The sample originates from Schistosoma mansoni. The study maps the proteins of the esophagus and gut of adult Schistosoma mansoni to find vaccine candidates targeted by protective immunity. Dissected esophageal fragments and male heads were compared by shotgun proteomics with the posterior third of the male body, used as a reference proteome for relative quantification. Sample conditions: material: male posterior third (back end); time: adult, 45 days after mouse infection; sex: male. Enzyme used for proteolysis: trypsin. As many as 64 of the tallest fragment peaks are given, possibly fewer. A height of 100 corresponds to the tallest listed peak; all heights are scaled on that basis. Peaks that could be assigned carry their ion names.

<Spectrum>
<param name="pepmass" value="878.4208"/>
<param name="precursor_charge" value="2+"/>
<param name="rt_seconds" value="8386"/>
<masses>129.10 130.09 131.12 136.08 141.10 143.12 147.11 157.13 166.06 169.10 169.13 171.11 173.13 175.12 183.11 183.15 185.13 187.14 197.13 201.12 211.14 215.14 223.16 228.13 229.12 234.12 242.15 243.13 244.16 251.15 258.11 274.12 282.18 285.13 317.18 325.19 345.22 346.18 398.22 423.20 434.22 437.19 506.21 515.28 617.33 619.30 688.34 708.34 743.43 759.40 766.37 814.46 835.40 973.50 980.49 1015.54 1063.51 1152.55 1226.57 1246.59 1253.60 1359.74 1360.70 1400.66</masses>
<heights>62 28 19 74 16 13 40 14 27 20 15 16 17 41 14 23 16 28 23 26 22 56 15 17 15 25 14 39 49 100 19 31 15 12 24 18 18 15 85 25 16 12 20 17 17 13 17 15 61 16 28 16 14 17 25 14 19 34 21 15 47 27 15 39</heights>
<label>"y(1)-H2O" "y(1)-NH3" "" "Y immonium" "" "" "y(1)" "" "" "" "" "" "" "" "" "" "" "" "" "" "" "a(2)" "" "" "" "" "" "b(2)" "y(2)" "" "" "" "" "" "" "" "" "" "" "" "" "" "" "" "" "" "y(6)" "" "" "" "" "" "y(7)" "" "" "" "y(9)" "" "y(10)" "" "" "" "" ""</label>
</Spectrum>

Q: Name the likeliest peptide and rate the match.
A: IESSIYDLFNNTDPK (confidence 99%)
Looks chimeric with: IHFPLATYAPVISAEK (2+, m/z 878.99): b(2) 251.15, b(3) 398.22, y(4) 434.22, y(7) 743.43, y(8) 814.46